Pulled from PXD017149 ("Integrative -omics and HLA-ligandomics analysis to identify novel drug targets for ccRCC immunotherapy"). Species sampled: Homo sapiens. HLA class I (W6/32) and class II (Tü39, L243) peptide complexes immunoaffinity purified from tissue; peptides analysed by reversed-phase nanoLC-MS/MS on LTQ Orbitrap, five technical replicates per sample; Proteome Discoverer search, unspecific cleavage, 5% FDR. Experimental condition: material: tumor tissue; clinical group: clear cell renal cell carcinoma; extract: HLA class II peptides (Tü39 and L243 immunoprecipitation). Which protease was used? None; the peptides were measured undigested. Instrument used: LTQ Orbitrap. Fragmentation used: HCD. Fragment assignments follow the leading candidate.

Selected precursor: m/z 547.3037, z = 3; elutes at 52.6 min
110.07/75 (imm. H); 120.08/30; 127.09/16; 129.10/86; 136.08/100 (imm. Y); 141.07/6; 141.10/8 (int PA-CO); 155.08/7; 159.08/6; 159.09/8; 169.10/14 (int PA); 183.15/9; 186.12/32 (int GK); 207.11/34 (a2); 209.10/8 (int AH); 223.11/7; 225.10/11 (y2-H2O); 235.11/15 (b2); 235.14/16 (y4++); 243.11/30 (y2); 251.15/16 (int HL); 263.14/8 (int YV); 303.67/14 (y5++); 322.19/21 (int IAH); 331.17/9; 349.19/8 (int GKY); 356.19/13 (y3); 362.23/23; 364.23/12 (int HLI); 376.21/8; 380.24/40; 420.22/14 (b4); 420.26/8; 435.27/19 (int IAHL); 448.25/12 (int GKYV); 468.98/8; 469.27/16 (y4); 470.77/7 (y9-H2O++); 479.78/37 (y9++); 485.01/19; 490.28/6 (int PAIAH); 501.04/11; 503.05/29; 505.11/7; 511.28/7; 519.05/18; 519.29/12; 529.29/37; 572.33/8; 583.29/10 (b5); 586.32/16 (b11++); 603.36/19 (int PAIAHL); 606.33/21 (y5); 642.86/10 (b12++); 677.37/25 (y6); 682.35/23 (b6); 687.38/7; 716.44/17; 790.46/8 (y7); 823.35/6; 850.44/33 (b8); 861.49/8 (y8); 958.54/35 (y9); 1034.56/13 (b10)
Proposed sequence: YAGKYVPAIAHLIHS 99%
Mods: none; Theoretical neutral mass: 1638.8882 Da; Precursor mass error: +0.6 ppm; Species: Homo sapiens; Neutral mass: 1638.889 Da; Residues the ladder does not order: Y1-A2, G3-K4, H14-S15